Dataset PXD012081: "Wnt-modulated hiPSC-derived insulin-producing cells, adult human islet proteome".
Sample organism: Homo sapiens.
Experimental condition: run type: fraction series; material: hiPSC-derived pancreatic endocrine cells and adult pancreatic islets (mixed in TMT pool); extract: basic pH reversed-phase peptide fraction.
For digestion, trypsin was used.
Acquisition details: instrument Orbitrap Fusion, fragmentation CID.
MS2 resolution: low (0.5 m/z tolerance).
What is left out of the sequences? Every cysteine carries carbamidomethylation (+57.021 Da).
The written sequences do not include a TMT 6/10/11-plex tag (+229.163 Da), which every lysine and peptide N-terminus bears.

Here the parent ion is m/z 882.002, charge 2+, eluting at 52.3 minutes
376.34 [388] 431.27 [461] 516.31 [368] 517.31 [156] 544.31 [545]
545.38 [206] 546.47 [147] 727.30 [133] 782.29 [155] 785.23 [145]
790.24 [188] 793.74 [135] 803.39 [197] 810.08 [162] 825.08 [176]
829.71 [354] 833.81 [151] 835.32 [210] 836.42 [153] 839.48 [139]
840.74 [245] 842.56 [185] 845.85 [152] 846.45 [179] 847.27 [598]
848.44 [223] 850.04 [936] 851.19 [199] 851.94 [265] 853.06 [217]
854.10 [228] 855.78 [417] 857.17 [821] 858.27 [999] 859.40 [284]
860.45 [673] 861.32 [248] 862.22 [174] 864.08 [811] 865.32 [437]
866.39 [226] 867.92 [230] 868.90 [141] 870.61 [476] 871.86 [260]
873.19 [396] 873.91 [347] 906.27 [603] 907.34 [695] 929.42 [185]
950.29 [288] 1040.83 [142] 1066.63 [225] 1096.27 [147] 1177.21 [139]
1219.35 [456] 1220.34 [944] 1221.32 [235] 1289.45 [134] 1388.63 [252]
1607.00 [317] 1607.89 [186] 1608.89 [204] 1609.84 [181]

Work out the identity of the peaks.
{"376.34": "y_1+", "431.27": "b_2+", "516.31": "a_3+", "544.31": "b_3+", "545.38": "b_3+ M+1", "835.32": "y_6+", "857.17": "b_6+", "873.19": "p-H2O++", "873.91": "p-NH3++", "906.27": "y_7+", "1219.35": "y_10+"}

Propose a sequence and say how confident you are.
* SNLPTDASTTAVK (almost certain)

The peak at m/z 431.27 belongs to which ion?
m/z 431.27 corresponds to b_2+, i.e. the first 2 residues (SN), charge 1+.